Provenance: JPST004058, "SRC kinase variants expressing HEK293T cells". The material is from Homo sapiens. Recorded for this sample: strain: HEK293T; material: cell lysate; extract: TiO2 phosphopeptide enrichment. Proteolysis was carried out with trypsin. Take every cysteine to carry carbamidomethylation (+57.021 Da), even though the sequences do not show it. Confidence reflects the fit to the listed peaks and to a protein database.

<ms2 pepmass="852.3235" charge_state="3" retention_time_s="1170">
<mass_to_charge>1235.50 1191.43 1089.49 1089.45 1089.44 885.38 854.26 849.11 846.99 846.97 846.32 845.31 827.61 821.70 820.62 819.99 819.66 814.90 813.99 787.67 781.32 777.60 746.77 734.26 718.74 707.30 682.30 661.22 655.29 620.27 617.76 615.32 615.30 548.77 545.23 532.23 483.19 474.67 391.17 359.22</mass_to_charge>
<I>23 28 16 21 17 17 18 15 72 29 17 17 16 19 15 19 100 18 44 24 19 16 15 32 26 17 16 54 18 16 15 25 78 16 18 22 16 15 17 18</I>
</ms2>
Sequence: RTEARS[Phospho]S[Phospho]DEENGPPSS[Phospho]PDLDR (very low); RT[Phospho]EARSS[Phospho]DEENGPPSS[Phospho]PDLDR (very low); RT[Phospho]EARS[Phospho]SDEENGPPSS[Phospho]PDLDR (very low)
Too few site-determining ions to place the modification firmly.
Identified fragments, assuming the first:
- y5, 615.30
- y9^2+, 532.23
- y11^2+, 617.76
- b6, 781.32
- b6^2+, 391.17
- b7^2+, 474.67
- b10^2+, 661.22
- b12^2+, 746.77
- y20-NH3^2+, 1191.43
- b8-H3PO4^2+, 483.19
- precursor-H3PO4^3+, 819.66
- precursor-H2O^3+, 846.32